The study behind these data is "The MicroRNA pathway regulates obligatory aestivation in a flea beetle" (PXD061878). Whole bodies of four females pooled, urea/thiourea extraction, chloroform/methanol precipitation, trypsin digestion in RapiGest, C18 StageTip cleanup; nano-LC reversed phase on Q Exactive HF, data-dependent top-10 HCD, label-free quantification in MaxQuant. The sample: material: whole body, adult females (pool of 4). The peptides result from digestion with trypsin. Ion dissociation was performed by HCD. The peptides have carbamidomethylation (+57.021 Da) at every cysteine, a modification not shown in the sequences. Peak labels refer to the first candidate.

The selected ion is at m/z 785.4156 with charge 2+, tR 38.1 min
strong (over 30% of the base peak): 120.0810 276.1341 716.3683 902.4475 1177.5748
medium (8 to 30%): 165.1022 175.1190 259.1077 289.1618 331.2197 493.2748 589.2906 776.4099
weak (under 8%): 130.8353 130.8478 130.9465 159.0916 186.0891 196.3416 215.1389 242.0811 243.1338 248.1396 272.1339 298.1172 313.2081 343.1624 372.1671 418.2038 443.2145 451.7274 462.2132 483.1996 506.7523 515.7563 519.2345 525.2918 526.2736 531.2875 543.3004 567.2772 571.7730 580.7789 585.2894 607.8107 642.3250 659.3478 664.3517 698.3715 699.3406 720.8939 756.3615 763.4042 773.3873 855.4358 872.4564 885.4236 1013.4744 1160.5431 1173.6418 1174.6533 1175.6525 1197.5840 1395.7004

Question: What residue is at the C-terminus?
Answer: That is arginine (R).

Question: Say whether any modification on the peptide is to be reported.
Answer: Nope.

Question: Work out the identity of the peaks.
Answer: y1 175.1190, y2 331.2197, y4 543.3004, y6 773.3873, y7 872.4564, y8²⁺ 493.2748, y10²⁺ 607.8107, y11²⁺ 664.3517, y12²⁺ 720.8939, b2 243.1338, b5 585.2894, b6 698.3715, b12 1395.7004, y2-H2O 313.2081, y4-H2O 525.2918, y4-NH3 526.2736, y6-NH3 756.3615, y7-NH3 855.4358, y10-NH3 1197.5840, b5-H2O 567.2772, a2 215.1389, prec-H2O²⁺ 776.4099, int IND 343.1624

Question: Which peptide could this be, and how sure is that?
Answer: ELINDLVTEPDRR
Estimated confidence: 0.99

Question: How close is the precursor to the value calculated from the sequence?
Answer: The theoretical m/z is 785.4152, which gives an error of +0.5 ppm.

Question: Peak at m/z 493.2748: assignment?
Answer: What appears at m/z 493.2748 is y8²⁺, namely the last 8 residues (LVTEPDRR), charge 2+.

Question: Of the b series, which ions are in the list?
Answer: b2, b5, b6 and b12.